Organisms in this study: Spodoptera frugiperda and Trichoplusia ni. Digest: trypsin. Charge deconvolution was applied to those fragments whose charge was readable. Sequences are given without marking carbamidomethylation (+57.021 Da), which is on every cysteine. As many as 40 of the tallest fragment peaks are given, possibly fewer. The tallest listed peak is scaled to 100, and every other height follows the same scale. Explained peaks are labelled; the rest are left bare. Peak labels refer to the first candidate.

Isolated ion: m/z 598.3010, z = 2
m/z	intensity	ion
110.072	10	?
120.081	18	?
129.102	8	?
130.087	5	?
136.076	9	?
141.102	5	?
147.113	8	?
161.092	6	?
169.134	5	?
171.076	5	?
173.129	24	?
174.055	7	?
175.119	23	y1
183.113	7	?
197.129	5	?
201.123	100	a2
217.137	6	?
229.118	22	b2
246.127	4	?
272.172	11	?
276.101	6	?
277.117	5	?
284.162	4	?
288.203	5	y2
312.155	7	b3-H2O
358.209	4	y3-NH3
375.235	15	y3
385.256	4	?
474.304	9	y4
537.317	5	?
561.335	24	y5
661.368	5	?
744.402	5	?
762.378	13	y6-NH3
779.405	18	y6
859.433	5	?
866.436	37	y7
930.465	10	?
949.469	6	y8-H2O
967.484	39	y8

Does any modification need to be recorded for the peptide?
Yes, it bears dioxidation on W5.

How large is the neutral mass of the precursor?
That works out to 1194.587 Da: (m/z − 1.00728) × 2.

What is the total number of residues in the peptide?
Peptide length = 10 residues.

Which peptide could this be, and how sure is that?
DLTSW(diox)SVSLR
P(correct): 0.90

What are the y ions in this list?
y1, y2, y3, y4, y5, y6, y7 and y8.

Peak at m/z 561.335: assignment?
m/z 561.335 is identified as y5, representing the last 5 residues (SVSLR), charge 1+.

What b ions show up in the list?
b2.